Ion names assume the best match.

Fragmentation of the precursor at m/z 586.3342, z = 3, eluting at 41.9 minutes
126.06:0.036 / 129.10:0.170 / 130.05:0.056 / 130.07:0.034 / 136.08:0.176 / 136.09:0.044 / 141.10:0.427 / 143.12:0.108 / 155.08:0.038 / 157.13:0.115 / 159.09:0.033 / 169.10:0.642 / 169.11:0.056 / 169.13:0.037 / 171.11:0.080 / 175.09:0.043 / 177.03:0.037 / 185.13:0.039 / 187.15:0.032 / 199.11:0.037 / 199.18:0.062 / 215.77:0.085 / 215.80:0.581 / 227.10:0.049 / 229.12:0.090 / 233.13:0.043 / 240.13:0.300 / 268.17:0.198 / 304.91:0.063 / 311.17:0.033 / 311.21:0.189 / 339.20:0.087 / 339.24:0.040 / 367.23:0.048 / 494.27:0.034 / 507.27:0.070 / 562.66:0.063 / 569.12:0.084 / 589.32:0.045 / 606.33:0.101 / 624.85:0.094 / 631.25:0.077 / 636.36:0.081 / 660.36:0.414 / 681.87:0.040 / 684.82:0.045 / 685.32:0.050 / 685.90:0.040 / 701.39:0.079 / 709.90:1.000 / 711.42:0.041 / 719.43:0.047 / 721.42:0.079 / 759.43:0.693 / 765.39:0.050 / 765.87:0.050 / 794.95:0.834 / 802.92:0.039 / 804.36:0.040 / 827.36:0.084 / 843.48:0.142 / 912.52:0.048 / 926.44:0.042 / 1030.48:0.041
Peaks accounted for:
709.90,y13++
794.95,y15++
759.43,y14++
169.10,b2
141.10,a2
660.36,y12++
240.13,b3
268.17,int(PAV)
311.21,a4
843.48,y16++
143.12,int(AV-CO)
606.33,y5
624.85,y11++
339.20,b4
171.11,int(AV)
701.39,y13-NH3++
507.27,y4
562.66,y16+++
367.23,int(PAVV)
719.43,y6
589.32,y10++
Proposed peptide: APAVVAARSSQIVARNF (very strong, 99%)
Modified residues: none; Chemical formula: C77H129N25O22; Theoretical neutral mass: 1755.9744 Da; Share of listed intensity explained: 65%; Bonds covered: 10 of 16; From protein: Uncharacterized protein (HERILL_LOCUS5713, A0A7R8UKV4); Residues: 103-119; Organism: Hermetia illucens; Order not shown by the fragments: R8-Q11, A14-F17

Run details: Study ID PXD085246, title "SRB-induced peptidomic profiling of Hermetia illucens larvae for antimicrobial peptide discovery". The origin of the sample is Hermetia illucens. Whole larvae collected 24 h after injection were ground in liquid nitrogen and lysed in 8 M urea with protease inhibitor, sonicated and centrifuged; peptides were collected by ultrafiltration and analysed by EASY-nLC 1200 nanoLC-MS/MS on a Q Exactive HF-X. Experimental condition: material: whole larvae; time: fifth-instar larvae, 24 h after challenge; treatment: untreated control; extract: 8 M urea lysate, ultrafiltration filtrate (peptides). Digestion: none; peptides measured without protease treatment. For these measurements the instrument was Q Exactive HF-X and fragmentation was done by HCD.